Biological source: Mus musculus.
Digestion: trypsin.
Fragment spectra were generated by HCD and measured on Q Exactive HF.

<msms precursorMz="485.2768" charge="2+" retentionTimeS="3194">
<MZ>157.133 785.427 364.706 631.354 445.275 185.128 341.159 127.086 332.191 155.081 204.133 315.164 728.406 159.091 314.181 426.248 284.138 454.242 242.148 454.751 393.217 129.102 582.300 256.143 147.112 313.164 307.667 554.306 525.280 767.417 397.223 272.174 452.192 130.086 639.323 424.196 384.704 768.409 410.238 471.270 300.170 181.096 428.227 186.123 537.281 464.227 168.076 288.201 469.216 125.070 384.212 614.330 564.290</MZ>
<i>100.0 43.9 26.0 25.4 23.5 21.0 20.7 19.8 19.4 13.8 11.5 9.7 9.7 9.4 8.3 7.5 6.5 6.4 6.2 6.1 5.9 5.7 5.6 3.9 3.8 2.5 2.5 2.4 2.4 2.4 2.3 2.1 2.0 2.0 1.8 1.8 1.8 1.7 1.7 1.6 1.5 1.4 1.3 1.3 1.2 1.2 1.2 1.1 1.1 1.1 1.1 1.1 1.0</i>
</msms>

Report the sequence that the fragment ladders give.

The precursor m/z of 485.2768 at charge 2+ translates to a neutral mass of 968.539 Da.

With water plus a proton (19.018) as the starting point, the y ladder from the C-terminus reads:
y1 147.112: +128.094 = K
y2 204.133: +57.021 = G
y3 332.191: +128.058 = Q
y4 445.275: +113.084 = L/I
y5 631.354: +186.079 = W
y6 728.406: +97.052 = P
y7 785.427: +57.021 = G
From: last y ion; to: whole peptide (MH+); difference: 184.12 = perhaps A + L/I (order unknown)

b series | from N-terminus | start H+ (1.007):
b2 185.128: +184.121 = perhaps A + L/I (order unknown)
b3 242.148: +57.020 = G
b5 525.280: +283.132 = perhaps P + W (order unknown)

Combined: {184.121}GPWLQGK. These steps give only the mass of each gap. Read L as L or I.

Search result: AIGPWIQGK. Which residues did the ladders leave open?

184.121 Da is AI, whose residues add up to 184.121.
The whole peptide comes to 968.544 Da, against 968.539 measured.

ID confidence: confident, 99%
Fragment assignments: y1 at 147.112, y2 at 204.133, y3 at 332.191, y4 at 445.275, y5 at 631.354, y6 at 728.406, y6++ at 364.706, y7 at 785.427, y7++ at 393.217, b2 at 185.128, b3 at 242.148, b5 at 525.280, y1-H2O at 129.102, y1-NH3 at 130.086, y2-H2O at 186.123, y3-H2O at 314.181, y3-NH3 at 315.164, y5-NH3 at 614.330, y5-NH3++ at 307.667, y7-NH3++ at 384.704, a2 at 157.133, int. GP-CO at 127.086, int. GP at 155.081, int. PW-CO at 256.143, int. WI-CO at 272.174, int. PW at 284.138, int. WI at 300.170, int. GPW at 341.159, int. PWI at 397.223, int. WIQ at 428.227, int. IGPW at 454.242, int. PWIQG at 582.300, Imm-W at 159.091